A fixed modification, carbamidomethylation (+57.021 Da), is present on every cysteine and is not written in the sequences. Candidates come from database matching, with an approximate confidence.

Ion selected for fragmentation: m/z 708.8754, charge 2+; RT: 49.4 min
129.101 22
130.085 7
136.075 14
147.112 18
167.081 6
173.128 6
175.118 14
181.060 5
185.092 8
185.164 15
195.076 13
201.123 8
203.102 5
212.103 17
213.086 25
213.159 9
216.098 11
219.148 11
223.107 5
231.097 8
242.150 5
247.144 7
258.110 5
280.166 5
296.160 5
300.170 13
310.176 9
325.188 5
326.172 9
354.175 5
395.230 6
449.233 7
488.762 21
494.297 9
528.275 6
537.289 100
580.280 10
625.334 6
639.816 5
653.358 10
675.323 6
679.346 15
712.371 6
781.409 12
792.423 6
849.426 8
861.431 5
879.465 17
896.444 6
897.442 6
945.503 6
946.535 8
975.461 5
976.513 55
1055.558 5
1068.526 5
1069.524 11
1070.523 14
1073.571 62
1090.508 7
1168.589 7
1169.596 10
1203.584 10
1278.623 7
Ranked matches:
1) ETLPPSIVMSSQK 99%
Elemental formula: C61H105N15O21S | Theoretical neutral mass: 1415.7330 Da | Bond coverage: 10 of 12 | From protein: NADH dehydrogenase [ubiquinone] 1 alpha subcomplex subunit 7 (NDUFA7, A0A6J2CF68) | Protein positions: 62-74 | Species: Zalophus californianus | Measured neutral mass: 1415.736 Da | Order taken from the database: E1-T2, S11-Q12
Fragment ions:
y1	147.112
y4	449.233
y5	580.280
y6	679.346
y7	792.423
y8	879.465
y9	976.513
y9^2+	488.762
y10	1073.571
y10^2+	537.289
b2	231.097
b10	1055.558
y1-H2O	129.101
y1-NH3	130.085
y10-H2O^2+	528.275
b2-H2O	213.086
b3-H2O	326.172
a2	203.102
internal-PS-H2O	167.081
internal-SI-CO	173.128
internal-PS	185.092
internal-IV-CO	185.164
internal-SI	201.123
internal-IV	213.159
internal-SQ	216.098
internal-LPPS	395.230
internal-PPSIV	494.297

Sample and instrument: The material is from Zalophus californianus. Conditions of this sample: material: cerebrospinal fluid; setting: stranded animals in rehabilitation, collected post-mortem. Protease for the digest: trypsin. Data were collected on Orbitrap Fusion Lumos.